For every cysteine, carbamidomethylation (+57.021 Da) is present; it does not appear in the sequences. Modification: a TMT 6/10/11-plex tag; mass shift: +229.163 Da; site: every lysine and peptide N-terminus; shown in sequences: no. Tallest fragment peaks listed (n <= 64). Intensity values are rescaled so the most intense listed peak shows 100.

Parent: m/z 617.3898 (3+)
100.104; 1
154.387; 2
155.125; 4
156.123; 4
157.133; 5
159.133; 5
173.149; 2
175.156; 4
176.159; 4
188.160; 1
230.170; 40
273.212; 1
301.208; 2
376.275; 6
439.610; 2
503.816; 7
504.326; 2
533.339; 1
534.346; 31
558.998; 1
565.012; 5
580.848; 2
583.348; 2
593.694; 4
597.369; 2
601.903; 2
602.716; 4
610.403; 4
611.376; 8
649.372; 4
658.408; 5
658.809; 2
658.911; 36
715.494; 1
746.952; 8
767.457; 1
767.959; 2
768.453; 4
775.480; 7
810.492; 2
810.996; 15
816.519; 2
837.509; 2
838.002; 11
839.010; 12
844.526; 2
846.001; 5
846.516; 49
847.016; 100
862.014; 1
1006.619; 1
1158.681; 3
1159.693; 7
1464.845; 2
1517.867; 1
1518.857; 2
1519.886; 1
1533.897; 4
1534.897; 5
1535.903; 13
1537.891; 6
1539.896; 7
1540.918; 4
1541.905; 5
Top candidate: AGKEKDGTK (confidence 99%)
Modifications: only the fixed ones | Share of listed intensity explained: 30% | Bonds covered: 6 of 8 | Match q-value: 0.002 | Protein: Chromobox protein homolog 3 (Cbx3, P23198) | Protein positions: 82-90 | Organism: Mus musculus | Neutral mass: 1849.148 Da | Residues the ladder does not order: G2-K3, G7-T8
Peak labels: [(230.17, "intact tag"), (273.21, "a1"), (301.21, "b1"), (376.28, "y1"), (503.82, "y5 2+"), (534.35, "y3"), (611.38, "precursor-H2O 3+"), (649.37, "y4"), (658.91, "b6 2+"), (715.49, "b3"), (775.48, "y8 2+"), (844.53, "b4"), (1006.62, "y5")]

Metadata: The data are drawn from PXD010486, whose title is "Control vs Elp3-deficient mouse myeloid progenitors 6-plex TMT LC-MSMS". The sample was taken from Mus musculus. Sample details: material: bone marrow myeloid progenitor cells (Lineage- Sca1- Kit+); genotypes mixed: control (Elp3 floxed) and Elp3-deficient (Elp3 floxed vav-iCre), 3 each. The digestion used trypsin. Source instrument: Q Exactive.